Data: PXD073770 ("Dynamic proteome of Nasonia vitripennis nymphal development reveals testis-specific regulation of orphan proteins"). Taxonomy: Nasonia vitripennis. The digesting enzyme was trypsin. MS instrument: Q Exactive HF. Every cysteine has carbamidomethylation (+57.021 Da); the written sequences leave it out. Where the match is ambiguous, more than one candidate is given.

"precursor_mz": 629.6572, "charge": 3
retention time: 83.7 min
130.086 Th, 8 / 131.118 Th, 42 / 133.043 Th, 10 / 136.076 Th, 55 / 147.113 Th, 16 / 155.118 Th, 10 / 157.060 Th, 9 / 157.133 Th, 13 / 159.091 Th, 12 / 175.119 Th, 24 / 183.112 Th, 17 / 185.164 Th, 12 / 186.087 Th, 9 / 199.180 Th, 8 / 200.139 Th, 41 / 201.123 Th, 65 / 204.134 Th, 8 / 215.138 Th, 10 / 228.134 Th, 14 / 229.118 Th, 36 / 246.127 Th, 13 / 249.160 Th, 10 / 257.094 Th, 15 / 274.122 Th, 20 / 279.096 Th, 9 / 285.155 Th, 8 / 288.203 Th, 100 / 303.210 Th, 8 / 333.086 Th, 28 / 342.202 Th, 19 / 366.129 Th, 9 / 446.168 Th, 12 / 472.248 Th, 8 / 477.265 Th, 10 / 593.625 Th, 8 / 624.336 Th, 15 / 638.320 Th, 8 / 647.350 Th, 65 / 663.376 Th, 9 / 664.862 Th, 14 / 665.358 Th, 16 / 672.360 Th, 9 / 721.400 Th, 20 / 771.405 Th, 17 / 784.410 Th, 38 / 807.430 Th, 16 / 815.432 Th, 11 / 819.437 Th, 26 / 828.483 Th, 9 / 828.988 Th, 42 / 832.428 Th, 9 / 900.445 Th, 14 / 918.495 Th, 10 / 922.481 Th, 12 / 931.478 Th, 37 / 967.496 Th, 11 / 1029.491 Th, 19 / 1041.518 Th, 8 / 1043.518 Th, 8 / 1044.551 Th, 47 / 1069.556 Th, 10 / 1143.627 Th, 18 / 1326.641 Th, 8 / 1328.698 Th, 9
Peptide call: LCGDLGQVLFHPFDLR
Certainty: 99%
Modified residues: only the fixed ones
Chemical formula: C86H131N23O23S
Precursor mass error: -0.6 ppm
From protein: NADH dehydrogenase [ubiquinone] 1 alpha subcomplex subunit 9, mitochondrial (100117594, A0A7M6W8F5)
Position in protein: 100-115
Taxon: Nasonia vitripennis
Neutral mass: 1885.950 Da
Order not shown by the fragments: L1-C2, G3-D4, G6-Q7, P12-D14
Matched peaks: 133.04 C(cam) immonium, 175.12 y1, 246.13 a2, 274.12 b2, 285.16 internal-GQV, 288.20 y2, 333.09 internal-CGD, 446.17 b4, 647.35 y5, 664.86 y11(2+), 665.36 y11(2+) M+1, 721.40 y12(2+), 784.41 y6, 807.43 y14(2+), 931.48 y7, 1044.55 y8, 1143.63 y9, 1328.70 y11
Further peaks fit a co-eluting peptide: DLEEFFSSVGK, charge 2, m/z 629.30; its peaks: 147.11 y1, 204.13 y2, 229.12 b2, 477.27 y5, 624.34 y6, 771.41 y7, 900.45 y8, 1029.49 y9